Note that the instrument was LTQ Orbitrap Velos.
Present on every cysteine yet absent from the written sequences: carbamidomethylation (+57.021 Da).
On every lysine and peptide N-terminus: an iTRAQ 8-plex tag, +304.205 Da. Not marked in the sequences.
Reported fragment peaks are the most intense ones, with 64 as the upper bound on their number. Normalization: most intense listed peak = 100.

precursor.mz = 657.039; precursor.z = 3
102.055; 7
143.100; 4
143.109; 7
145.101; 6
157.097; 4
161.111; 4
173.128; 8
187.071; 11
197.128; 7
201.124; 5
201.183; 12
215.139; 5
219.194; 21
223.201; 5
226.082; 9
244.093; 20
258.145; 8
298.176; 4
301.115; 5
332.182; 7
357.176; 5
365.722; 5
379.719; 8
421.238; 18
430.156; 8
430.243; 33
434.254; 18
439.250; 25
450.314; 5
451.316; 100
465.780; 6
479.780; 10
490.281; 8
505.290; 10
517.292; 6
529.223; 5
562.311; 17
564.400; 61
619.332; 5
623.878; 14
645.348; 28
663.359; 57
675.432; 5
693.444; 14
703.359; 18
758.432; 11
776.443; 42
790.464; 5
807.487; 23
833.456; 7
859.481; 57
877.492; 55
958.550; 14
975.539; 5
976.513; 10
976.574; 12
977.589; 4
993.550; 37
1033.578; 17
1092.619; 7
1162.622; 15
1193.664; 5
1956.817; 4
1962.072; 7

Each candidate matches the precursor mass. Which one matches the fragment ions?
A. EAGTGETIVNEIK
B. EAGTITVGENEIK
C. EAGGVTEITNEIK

EAGTITVGENEIK, option B.

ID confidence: near certain, 99%
Explained peaks: imm(E) 102.055, internal-VG 157.097, internal-TV-CO 173.128, internal-GE 187.071, internal-TI-H2O 197.128, internal-TV 201.124, internal-TI 215.139, internal-EN-H2O 226.082, internal-EN 244.093, internal-TVG 258.145, internal-GEN 301.115, internal-NEI 357.176, internal-GENE 430.156, b1+ 434.254, y1+ 451.316, b2+ 505.290, b3+ 562.311, y2+ 564.400, b4-H2O+ 645.348, b4+ 663.359, y3-H2O+ 675.432, y3+ 693.444, b5-H2O+ 758.432, b5+ 776.443, y4-NH3+ 790.464, y4+ 807.487, b6-H2O+ 859.481, b6+ 877.492, b7-H2O+ 958.550, y6-H2O+ 975.539, y6-NH3+ 976.513, y6+ 993.550, b8+ 1033.578, y7+ 1092.619, b9+ 1162.622, y8+ 1193.664